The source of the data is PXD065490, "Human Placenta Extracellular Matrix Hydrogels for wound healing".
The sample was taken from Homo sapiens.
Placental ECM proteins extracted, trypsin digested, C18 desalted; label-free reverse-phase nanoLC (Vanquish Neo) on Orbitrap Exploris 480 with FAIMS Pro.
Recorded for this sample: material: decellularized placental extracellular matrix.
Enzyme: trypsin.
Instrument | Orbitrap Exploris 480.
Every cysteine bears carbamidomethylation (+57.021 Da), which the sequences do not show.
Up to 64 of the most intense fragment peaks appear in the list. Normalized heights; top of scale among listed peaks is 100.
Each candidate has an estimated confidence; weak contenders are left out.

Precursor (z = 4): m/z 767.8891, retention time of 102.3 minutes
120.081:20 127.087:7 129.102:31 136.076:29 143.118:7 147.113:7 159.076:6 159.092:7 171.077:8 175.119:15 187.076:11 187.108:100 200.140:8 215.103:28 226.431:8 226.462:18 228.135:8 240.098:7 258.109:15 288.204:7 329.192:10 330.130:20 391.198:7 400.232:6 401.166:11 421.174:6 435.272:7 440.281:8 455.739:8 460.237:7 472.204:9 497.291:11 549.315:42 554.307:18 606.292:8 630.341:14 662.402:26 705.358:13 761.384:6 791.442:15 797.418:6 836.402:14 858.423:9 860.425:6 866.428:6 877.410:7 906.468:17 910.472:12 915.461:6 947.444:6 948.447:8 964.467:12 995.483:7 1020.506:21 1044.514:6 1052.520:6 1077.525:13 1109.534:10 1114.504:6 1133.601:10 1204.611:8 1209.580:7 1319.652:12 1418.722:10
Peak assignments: y1 = 175.119, y2 = 288.204, y3 = 435.272, y4 = 549.315, y5 = 662.402, y6 = 791.442, y7 = 906.468, y8 = 1020.506, y9 = 1133.601, y11 = 1319.652, y12 = 1418.722, b2 = 215.103, b3 = 330.130, b4 = 401.166, b5 = 472.204, b16-H2O++ = 866.428, a2 = 187.108, internal AK = 200.140, internal LN = 228.135, internal DAA = 258.109, internal DAAY = 421.174, F immonium = 120.081, Y immonium = 136.076
Assignment: DVDAAYMSKVELEAKVDALNDEINFLR
Chance of being right: 99%
Chemical formula: C134H214N34O46S | Calculated monoisotopic mass: 3067.5172 Da | Precursor mass error: +3.3 ppm | Matched intensity: 54% | Cleavages seen: 15 of 26 | Source protein: Keratin, type II cytoskeletal 7 (KRT7, P08729) | Protein positions: 200-226 | Species: Homo sapiens | Neutral mass: 3067.527 Da